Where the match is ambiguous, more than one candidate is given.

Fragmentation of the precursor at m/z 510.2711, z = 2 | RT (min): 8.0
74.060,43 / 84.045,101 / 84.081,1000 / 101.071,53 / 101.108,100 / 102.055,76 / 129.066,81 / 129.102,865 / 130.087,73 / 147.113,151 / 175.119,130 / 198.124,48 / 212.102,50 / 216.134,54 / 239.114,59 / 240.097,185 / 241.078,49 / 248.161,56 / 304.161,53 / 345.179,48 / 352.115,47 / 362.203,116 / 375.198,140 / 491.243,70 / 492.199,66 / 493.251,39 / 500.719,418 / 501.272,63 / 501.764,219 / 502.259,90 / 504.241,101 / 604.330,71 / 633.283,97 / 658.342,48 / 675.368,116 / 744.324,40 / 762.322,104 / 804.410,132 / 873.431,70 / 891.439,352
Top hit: KSEALENTK
Probability correct: 0.99
Mods: none; Theoretical neutral mass: 1018.5295 Da; Mass error: -1.8 ppm; Share of listed intensity explained: 68%; Cleavages seen: 8 of 8; From protein: Early endosome antigen 1 (EEA1, A0AAA9T7M1); Species: Bos taurus; Observed mass: 1018.528 Da; Residues whose order the peaks leave open: none
Peak identities: {"74.060": "immonium T", "84.045": "immonium E-H2O", "84.081": "immonium K-NH3", "101.108": "a1", "102.055": "immonium E", "129.102": "y1-H2O", "130.087": "y1-NH3", "147.113": "y1", "198.124": "b2-H2O", "216.134": "b2", "248.161": "y2", "345.179": "b3", "362.203": "y3", "491.243": "y4", "501.272": "prec-H2O++", "501.764": "prec-NH3++", "604.330": "y5", "658.342": "b6", "675.368": "y6", "804.410": "y7", "873.431": "b8", "891.439": "y8"}
Likely co-fragmented peptide: QQEEEAER, charge 2, m/z 509.73; its peaks: y1 175.119, y2 304.161, y3 375.198, y4 504.241, y5 633.283, y6 762.322

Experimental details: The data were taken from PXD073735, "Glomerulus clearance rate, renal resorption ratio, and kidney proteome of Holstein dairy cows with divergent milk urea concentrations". This sample is of Bos taurus origin. Sample details: strain: German Holstein; material: kidney cortex and medulla; medium: total mixed ration, 15% crude protein. The protein sample was treated with trypsin for digestion. Mass spectrometer: Q Exactive HF.